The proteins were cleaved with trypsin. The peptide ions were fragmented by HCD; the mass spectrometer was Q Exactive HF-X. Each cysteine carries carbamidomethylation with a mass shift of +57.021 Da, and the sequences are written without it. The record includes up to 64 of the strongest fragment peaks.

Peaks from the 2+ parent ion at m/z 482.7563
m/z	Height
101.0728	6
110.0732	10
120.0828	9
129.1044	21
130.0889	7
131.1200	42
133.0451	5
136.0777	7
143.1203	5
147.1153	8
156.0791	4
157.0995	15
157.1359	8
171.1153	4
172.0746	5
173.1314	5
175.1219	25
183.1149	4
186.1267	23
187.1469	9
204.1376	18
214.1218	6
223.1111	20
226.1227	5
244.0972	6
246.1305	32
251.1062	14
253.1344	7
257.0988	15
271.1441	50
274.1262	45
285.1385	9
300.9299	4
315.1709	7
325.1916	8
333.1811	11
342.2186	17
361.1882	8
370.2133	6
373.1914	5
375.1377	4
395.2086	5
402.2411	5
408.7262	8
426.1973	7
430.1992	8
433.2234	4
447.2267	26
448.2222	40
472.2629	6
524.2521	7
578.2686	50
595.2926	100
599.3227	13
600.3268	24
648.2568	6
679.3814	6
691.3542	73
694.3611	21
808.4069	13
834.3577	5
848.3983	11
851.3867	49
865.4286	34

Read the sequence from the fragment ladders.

The uncharged mass of the precursor at m/z 482.7563 (2+) is 963.498 Da.

y series, C-terminal end first, starting from the mass of water plus a proton (19.018):
y1 175.1219: +156.1041 = R
y? 361.1882: +186.0663 = possibly W, or A + D, or E + G
y? 448.2222: +87.0340 = S
y? 595.2926: +147.0704 = F
y? 694.3611: +99.0685 = V
y? 808.4069: +114.0458 = N
y? 865.4286: +57.0217 = G
From the last y ion up to MH+: 99.08 = V

b series read N-terminus first; origin at a proton (1.007):
b? 157.0995: +156.0922 = possibly R, or G + V
b? 271.1441: +114.0446 = N
b? 370.2133: +99.0692 = V

So far the sequence reads VGNVFS{186.0663}R, with masses in place of the unread parts.

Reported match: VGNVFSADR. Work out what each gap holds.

186.0663: AD, 186.064 by calculation
Peptide mass: 963.477 Da (calculated).

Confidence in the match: strong
What each peak is: 120.0828 Imm-F | 129.1044 a2 | 157.0995 b2 | 175.1219 y1 | 253.1344 b3-H2O | 271.1441 b3 | 342.2186 a4 | 361.1882 y3 | 370.2133 b4 | 448.2222 y4 | 578.2686 y5-NH3 | 595.2926 y5 | 694.3611 y6 | 808.4069 y7 | 848.3983 y8-NH3 | 865.4286 y8
Apparently also in the isolation window: ICIMNEGK, charge 2, m/z 482.74; its peaks: 147.1153 y1 | 204.1376 y2 | 274.1262 b2 | 333.1811 y3 | 447.2267 y4 | 691.3542 y6 | 851.3867 y7